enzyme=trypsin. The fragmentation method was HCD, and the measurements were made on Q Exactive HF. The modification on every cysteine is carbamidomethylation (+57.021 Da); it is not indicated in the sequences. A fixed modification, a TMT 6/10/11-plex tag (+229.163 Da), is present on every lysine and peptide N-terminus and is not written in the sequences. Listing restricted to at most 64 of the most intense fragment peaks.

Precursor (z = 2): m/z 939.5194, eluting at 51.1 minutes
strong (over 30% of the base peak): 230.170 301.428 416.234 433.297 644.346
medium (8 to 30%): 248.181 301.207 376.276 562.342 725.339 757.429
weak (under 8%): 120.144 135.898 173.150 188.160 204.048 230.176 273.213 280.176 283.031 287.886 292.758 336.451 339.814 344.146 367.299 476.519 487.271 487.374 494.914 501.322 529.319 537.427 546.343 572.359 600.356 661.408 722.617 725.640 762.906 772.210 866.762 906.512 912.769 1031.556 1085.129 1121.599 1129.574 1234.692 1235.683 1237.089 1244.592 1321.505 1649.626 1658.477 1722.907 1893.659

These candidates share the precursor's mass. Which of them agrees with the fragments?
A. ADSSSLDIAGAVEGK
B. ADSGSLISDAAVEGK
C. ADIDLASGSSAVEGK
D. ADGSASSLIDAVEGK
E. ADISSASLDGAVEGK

C, i.e. ADIDLASGSSAVEGK. b and y ions with a match: 6 for A, 6 for B, 12 for C, 7 for D and 7 for E.

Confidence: 0.99
Identified fragments:
230.170,whole tag
273.213,a1
301.207,b1
344.146,internal DID
376.276,y1
416.234,b2
433.297,y2
501.322,a3
529.319,b3
562.342,y3
644.346,b4
661.408,y4
757.429,b5
906.512,y7
1121.599,y10
1234.692,y11